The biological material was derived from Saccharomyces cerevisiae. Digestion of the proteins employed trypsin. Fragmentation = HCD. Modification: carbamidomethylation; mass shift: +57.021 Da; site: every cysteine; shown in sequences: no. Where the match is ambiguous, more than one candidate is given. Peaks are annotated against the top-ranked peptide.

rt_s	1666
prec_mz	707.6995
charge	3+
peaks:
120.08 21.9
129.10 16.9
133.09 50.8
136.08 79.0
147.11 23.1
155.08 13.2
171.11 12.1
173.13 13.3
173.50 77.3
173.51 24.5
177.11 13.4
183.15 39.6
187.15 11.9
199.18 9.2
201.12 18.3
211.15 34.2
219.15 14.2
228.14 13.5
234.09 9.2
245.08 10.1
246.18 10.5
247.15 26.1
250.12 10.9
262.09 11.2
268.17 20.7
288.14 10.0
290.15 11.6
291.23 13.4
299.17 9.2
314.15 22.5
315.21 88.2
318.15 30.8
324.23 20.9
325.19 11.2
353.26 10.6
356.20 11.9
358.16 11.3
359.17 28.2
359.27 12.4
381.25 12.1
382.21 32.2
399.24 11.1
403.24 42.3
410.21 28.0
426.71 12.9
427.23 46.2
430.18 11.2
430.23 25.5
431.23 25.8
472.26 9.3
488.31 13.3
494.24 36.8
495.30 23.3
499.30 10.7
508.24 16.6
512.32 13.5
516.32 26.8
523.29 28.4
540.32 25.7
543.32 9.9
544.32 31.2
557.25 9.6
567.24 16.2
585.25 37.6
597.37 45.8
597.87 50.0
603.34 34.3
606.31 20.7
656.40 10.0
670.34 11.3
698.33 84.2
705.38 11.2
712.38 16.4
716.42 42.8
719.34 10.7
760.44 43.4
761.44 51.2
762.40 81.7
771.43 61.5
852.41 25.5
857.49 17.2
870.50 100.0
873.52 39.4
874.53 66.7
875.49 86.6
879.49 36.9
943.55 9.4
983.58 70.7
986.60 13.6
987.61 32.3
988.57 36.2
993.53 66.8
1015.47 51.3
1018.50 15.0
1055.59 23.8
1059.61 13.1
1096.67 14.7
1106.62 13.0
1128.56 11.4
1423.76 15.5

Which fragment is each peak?
147.11: y1, 246.18: y2, 359.27: y3, 488.31: y4, 603.34: y5, 716.42: y6, 879.49: y7, 993.53: y8, 1106.62: y9, 1423.76: y12, 712.38: y12^2, 262.09: b2, 585.25: b5, 698.33: b6, 852.41: b8, 426.71: b8^2, 1015.47: b9, 508.24: b9^2, 1128.56: b10, 129.10: y1-H2O, 430.18: b4-H2O, 567.24: b5-H2O, 234.09: a2, 557.25: a5, 670.34: a6, 268.17: internal-IPG, 318.15: internal-PGY, 358.16: internal-LDE, 431.23: internal-IPGY, 136.08: Imm-Y

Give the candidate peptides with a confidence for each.
CTVSHIPGYINYLDELVK
Chance of being right: 0.99

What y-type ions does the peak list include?
y1, y2, y3, y4, y5, y6, y7, y8, y9 and y12.

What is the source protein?
Peroxiredoxin AHP1 (AHP1, P38013), residues 62 to 79.

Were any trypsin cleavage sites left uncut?
Missed cleavages: none.